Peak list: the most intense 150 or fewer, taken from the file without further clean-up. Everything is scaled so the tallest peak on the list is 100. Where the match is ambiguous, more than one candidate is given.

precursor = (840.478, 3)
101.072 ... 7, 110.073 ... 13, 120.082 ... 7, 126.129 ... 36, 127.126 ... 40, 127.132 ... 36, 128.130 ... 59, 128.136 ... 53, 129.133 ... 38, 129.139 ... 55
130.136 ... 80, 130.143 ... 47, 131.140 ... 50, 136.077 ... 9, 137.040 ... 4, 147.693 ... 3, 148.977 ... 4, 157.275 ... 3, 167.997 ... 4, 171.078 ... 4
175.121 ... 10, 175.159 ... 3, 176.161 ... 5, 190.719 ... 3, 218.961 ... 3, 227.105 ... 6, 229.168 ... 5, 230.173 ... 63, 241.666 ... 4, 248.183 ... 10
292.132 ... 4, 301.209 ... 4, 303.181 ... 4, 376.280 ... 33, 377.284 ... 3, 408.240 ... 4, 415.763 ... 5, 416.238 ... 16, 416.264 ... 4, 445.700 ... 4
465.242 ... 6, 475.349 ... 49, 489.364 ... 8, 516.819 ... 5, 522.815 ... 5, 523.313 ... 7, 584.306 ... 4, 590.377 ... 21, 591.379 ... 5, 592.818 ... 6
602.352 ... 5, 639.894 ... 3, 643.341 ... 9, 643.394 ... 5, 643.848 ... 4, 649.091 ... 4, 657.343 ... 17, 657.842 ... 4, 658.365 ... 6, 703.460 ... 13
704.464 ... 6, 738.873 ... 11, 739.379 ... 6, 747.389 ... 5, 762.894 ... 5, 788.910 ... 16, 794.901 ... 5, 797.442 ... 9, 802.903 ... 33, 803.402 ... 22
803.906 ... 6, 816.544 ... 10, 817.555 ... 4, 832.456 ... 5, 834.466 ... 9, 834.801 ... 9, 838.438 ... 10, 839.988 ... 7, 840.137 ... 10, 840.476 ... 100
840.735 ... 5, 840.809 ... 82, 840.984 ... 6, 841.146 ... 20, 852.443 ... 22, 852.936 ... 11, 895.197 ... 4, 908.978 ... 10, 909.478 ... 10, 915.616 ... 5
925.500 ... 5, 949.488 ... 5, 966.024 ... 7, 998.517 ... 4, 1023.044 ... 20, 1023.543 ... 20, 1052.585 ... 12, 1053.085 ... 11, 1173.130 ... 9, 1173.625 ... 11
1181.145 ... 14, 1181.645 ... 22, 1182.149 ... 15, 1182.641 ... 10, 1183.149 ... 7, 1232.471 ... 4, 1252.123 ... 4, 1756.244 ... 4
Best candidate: [+229.1629]-ADLERQNQEYQVLLDVK[+229.1629] (prob. 99%)
Calculated mass: 2518.3797 Da | Explained intensity: 76% | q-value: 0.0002 | Stretches of unproven order: L3-E4, R5-Q8
Peaks accounted for: precursor+++ 840.476; precursor+++ isotope 840.809; reporter 130.136; intact tag 230.173; reporter 128.130; reporter 129.139; reporter 128.136; reporter 131.140; y2+ 475.349; reporter 130.143; reporter 127.126; reporter 129.133; reporter 127.132; reporter 126.129; y1+ 376.280; b11++ 802.903; b11++ isotope 803.402; b12++ 852.443; y3+ 590.377; precursor+++ 2nd isotope 841.146; b15++ 1023.044; b15++ isotope 1023.543; b9++ 657.343; b2+ 416.238; y4+ 703.460; y15++ 1052.585; y15++ isotope 1053.085; b10++ 738.873; b13++ isotope 909.478; b13++ 908.978; y5+ 816.544; precursor-H2O+++ 834.466; imm. Y 136.077; precursor-H2O+++ isotope 834.801; b5-NH3+ 797.442; imm. Q 101.072; b11++ 2nd isotope 803.906; b4+ 658.365; b10++ isotope 739.379; y4+ isotope 704.464; b8++ 592.818; y3+ isotope 591.379; y6+ 915.616; b6-NH3+ 925.500; b1+ 301.209; b9++ isotope 657.842; internal-YQ 292.132; y5+ isotope 817.555; b8-NH3++ 584.306; y1+ isotope 377.284

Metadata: Experimental condition: organism: Mus musculus; material: skin; treatment: vehicle (propylene glycol, ethanol, water); time: 1 week; fraction: 4. Protein cleavage by trypsin. The mass spectrometer used was Q Exactive, with HCD as the fragmentation method.